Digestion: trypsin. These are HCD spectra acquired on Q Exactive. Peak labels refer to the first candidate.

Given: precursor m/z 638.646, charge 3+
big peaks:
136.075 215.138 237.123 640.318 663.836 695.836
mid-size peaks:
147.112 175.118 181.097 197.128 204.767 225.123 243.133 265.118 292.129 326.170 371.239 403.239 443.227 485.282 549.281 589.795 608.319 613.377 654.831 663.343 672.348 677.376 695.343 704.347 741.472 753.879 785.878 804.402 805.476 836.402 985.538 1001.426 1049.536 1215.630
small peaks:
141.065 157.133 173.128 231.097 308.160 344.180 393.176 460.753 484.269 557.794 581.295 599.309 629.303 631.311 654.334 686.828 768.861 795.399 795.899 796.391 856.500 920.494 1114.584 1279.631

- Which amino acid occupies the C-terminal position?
  That is arginine (R).

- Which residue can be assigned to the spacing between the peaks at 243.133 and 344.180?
  gap=101.047; residue=threonine (T); residue mass=101.048

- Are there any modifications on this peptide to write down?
  Yes, the following: oxidation on M14.

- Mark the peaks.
  y1 (175.118); y4 (549.281); y5 (677.376); y6 (805.476); y6++ (403.239); y7 (920.494); y7++ (460.753); y8 (1049.536); y9++ (589.795); y10 (1279.631); y10++ (640.318); y11++ (704.347); y12++ (785.878); y13++ (836.402); b2 (243.133); b3 (344.180); y3-CH4SO (371.239); y4-CH4SO (485.282); y5-CH4SO (613.377); y6-CH4SO (741.472); y7-CH4SO (856.500); y8-CH4SO (985.538); y9-CH4SO (1114.584); y9-CH4SO++ (557.794); y10-CH4SO (1215.630); y10-CH4SO++ (608.319); y10-H2O++ (631.311); y11-CH4SO++ (672.348); y11-H2O++ (695.343); y11-NH3++ (695.836); y12-CH4SO++ (753.879); y13-CH4SO++ (804.402); b2-H2O (225.123); b3-H2O (326.170); a2 (215.138); internal TE (231.097); internal TY-CO (237.123); internal TY (265.118); internal YQ (292.129); internal TYQ (393.176); imm(Y) (136.075)

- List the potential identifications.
  ELTYQTEEDKKNLM[Oxidation]R (99%)